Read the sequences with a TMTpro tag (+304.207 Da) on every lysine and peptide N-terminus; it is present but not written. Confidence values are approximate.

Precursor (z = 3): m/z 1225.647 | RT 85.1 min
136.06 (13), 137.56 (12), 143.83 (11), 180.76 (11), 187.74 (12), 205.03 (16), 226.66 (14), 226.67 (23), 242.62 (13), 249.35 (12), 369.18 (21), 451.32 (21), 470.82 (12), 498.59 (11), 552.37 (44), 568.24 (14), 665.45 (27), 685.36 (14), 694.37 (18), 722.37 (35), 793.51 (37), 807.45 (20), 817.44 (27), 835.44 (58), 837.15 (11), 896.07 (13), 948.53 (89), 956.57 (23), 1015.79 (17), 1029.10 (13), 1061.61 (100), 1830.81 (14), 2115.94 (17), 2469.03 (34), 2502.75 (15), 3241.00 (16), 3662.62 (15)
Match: DSNTILLPSNPGDVTSMVAQAM[+15.9949]GVYGALTK - low; DSNTILLPSNPGDVTSM[+15.9949]VAQAMGVYGALTK - very low
Positional isomers that this scan does not fully resolve.
Measured neutral mass: 3673.919 Da
Annotation for the leading candidate:
451.32,y1+
552.37,y2+
665.45,y3+
793.51,y5+
956.57,y6+
722.37,b4+
835.44,b5+
948.53,b6+
1061.61,b7+
817.44,b5-H2O+
694.37,a4+
807.45,a5+
369.18,internal PGDV
568.24,internal PSNPGD

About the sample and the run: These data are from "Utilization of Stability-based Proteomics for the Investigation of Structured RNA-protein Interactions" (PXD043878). In terms of species, the sample is from Homo sapiens. Recorded for this sample: strain: LNCaP; material: nuclear lysate. Enzymatic digestion was performed using trypsin. MS/MS on Orbitrap Exploris 480, fragmentation by HCD.